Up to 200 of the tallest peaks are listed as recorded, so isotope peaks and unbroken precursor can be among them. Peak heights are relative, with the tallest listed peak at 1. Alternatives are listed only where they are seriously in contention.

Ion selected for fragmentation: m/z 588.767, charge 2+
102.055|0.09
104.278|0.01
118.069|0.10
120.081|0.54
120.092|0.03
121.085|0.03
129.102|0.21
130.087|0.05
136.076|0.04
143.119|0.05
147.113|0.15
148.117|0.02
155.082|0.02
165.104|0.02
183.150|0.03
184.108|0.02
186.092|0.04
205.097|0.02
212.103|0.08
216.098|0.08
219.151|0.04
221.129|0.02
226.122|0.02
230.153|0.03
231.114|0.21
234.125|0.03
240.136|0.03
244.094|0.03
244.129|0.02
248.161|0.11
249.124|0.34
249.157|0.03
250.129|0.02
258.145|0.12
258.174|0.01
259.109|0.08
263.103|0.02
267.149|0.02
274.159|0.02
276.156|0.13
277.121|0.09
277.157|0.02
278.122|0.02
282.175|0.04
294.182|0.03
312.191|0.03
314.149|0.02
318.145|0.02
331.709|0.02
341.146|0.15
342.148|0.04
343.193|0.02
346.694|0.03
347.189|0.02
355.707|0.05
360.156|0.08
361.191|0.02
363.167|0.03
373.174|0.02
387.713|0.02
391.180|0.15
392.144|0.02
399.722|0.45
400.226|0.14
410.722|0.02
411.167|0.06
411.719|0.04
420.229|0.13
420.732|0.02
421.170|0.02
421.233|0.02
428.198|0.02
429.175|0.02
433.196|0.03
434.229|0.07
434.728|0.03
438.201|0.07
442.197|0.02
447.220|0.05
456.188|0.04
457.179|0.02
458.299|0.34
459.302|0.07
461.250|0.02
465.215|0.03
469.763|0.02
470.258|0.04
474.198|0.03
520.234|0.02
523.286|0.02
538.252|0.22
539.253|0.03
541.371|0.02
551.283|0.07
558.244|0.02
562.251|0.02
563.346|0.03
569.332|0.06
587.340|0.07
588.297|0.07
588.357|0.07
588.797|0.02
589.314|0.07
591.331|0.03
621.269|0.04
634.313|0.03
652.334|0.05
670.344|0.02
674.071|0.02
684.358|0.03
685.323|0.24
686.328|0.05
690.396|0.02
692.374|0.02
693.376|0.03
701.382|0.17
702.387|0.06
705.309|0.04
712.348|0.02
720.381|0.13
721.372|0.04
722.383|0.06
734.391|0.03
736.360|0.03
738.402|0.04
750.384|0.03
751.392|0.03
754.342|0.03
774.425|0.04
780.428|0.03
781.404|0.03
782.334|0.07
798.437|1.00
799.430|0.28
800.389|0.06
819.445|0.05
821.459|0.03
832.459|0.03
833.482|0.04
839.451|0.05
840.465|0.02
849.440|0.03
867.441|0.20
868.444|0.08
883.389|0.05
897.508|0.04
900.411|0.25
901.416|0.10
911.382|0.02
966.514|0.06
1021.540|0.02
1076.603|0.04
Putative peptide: EFTNFFDEK [very high]
Elemental formula: C55H73N11O18 | Monoisotopic mass: 1175.5135 Da | Intensity explained: 32% | Cleavages seen: 6 of 8 | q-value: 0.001 | Organism: Methanococcus maripaludis | Neutral mass: 1175.519 Da | Order not fixed by the main ion series: E1-F2, T3-N4
Labelled peaks: 147.113 y1 | 276.156 y2 | 391.180 y3 | 538.252 y4 | 685.323 y5 | 900.411 y7 | 277.121 b2 | 129.102 y1-H2O | 130.087 y1-NH3 | 258.145 y2-H2O | 373.174 y3-H2O | 782.334 y6-NH3 | 883.389 y7-NH3 | 442.197 y7-NH3++ | 259.109 b2-H2O | 360.156 b3-H2O | 474.198 b4-H2O | 621.269 b5-H2O | 102.055 a1 | 249.124 a2 | 363.167 int FTN | 392.144 int FDE | 120.081 imm(F) | 121.085 imm(F) iso1 | 148.117 y1 iso1 | 250.129 a2 iso1 | 277.157 y2 iso1 | 278.122 b2 iso1 | 539.253 y4 iso1 | 686.328 y5 iso1 | 901.416 y7 iso1
Looks chimeric with: M[+15.9949]KFGIEFVPNEPITK [z=3] - 248.161 y2 | 458.299 y4 | 587.340 y5 | 701.382 y6 | 798.437 y7 | 897.508 y8

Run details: Species listed for the study: Nitratidesulfovibrio vulgaris str. Hildenborough and Methanococcus maripaludis S2. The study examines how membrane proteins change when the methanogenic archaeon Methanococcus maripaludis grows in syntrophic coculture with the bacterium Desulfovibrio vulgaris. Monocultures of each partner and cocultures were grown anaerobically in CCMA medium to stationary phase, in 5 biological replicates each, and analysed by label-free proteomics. Conditions of this sample: treatment: monoculture; material: whole cells; medium: CCMA medium, anaerobic, 37 °C; time: stationary phase. Proteins were subjected to digestion with trypsin. MS/MS on Orbitrap Exploris 480, fragmentation by HCD.